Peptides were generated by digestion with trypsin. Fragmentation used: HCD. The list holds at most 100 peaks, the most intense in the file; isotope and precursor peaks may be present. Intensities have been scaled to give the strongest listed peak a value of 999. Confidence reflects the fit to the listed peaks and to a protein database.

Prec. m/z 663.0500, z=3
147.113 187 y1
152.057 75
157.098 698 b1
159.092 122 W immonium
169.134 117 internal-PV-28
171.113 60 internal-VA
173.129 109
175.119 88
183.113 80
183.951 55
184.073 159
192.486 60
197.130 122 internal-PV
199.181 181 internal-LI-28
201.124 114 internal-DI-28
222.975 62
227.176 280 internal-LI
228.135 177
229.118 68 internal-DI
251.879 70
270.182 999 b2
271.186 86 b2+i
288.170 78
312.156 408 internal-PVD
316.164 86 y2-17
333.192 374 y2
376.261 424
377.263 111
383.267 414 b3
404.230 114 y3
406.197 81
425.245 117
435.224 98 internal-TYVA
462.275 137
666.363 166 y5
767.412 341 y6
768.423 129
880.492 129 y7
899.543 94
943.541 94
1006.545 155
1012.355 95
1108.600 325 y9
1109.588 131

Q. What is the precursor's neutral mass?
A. 1986.128 Da, calculated as (m/z − 1.00728) × 3.

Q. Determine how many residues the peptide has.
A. Peptide length = 17 residues.

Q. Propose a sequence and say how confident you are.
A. {"(+43.01)-LLIVSNPVDILTYVAWK": "85%", "(+43.01)-LIIVSNPVDILTYVAWK": "10%"}
I/L variants: identical fragment masses.

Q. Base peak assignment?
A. The identity of the m/z 270.182 peak is b2: the first 2 residues (LL), charge 1+.